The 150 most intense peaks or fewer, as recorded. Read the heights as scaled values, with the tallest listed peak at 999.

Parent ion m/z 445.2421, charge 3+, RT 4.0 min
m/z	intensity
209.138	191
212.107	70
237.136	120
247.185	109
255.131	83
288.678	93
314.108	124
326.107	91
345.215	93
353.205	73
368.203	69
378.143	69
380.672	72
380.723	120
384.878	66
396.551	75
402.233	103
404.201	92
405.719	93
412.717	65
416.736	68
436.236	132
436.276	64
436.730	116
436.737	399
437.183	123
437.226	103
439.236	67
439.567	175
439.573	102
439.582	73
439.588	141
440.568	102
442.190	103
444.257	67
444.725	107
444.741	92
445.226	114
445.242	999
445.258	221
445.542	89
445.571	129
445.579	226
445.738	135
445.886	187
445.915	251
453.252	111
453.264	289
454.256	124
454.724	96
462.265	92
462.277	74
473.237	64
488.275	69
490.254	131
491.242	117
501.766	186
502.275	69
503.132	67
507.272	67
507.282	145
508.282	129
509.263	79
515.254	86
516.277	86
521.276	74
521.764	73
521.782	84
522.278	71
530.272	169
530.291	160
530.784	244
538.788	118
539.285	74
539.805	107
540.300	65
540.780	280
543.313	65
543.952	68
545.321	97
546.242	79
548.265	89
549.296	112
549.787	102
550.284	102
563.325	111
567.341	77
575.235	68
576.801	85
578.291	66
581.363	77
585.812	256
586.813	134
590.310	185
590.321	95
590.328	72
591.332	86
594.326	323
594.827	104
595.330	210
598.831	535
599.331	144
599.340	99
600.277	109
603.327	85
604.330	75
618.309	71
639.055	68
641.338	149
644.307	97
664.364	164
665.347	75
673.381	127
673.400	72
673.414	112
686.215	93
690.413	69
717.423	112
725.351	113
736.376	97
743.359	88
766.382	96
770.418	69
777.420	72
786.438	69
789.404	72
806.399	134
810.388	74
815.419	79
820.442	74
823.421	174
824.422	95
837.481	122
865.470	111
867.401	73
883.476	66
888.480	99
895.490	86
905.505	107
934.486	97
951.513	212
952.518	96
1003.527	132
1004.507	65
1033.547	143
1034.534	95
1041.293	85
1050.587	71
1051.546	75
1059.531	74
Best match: HVNRPINGNGKQ (99%)
Chemical formula: C55H92N22O17 | Calculated mass: 1332.7011 Da | Bonds covered: 8 of 11 | Precursor neutral mass: 1332.704 Da | Residues the ladder does not order: N3-R4, P5-I6, N7-G8
Identified fragments: 209.14 = a2, 237.14 = b2, 368.20 = internal NRP, 436.24 = b8-NH3(2+), 439.24 = prec-H2O(3+), 439.57 = prec-NH3(3+), 439.57 = prec-H2O(3+)+i, 445.24 = prec(3+), 490.25 = b4-NH3, 501.77 = b9(2+), 507.28 = b4, 521.28 = b10-H2O(2+), 521.76 = b10-NH3(2+), 521.78 = b10-H2O(2+)+i, 530.27 = b10(2+), 540.78 = y10-NH3(2+), 549.30 = y10(2+), 585.81 = b11-NH3(2+), 590.31 = y11-NH3(2+), 594.33 = b11(2+), 594.83 = b11(2+)+i, 598.83 = y11(2+), 599.33 = y11(2+)+i, 600.28 = y6-NH3, 717.42 = b6, 888.48 = b8, 1059.53 = b10

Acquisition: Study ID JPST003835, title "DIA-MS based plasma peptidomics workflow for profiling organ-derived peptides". The sample comes from Mus musculus. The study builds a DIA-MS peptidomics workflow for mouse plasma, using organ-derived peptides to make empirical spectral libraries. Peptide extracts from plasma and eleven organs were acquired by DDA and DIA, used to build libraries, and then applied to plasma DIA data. Conditions of this sample: material: liver; extract: endogenous peptide extract. Was there a digestion step? No, the peptides were measured without protease treatment. The mass spectrometer was timsTOF HT.